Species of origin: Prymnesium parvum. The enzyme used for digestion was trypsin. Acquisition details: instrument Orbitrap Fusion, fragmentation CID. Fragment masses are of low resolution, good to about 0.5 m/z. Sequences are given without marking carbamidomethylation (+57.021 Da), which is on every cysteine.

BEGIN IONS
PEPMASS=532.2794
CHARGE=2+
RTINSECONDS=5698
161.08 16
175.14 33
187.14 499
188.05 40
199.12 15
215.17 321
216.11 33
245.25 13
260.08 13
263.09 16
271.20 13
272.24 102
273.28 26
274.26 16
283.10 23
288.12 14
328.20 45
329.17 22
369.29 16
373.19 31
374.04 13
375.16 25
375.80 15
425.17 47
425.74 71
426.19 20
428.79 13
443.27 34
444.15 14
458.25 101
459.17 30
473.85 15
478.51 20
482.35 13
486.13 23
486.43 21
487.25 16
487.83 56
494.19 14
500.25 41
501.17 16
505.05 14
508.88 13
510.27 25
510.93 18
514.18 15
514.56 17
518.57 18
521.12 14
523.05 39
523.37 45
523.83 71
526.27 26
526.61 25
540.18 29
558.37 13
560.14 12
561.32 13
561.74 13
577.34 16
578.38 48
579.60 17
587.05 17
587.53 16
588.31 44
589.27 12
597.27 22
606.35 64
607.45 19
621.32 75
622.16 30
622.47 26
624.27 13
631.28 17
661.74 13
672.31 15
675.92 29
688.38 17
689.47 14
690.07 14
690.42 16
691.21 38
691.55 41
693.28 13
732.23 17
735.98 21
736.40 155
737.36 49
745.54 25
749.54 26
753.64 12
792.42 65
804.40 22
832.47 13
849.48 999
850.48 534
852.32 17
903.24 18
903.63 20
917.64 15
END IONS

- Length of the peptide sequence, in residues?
  The peptide is 8 residues long.

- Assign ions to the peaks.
  175.14  y1+
187.14  a2+
215.17  b2+
272.24  y2+
328.20  b3+
443.27  b4+
444.15  b4+ iso1
458.25  y3+
459.17  y3+ iso1
578.38  a5+
588.31  b5-H2O+
589.27  b5-H2O+ iso1
606.35  b5+
607.45  b5+ iso1
621.32  y4+
622.16  y4+ iso1
736.40  y5+
737.36  y5+ iso1
792.42  b6+
849.48  y6+
850.48  y6+ iso1

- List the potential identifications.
  1. TILDYWPR (secure)

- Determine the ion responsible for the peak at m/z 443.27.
  m/z 443.27, ion b4+, the first 4 residues (TILD), charge 1+.

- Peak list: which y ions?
  y1, y2, y3, y4, y5 and y6.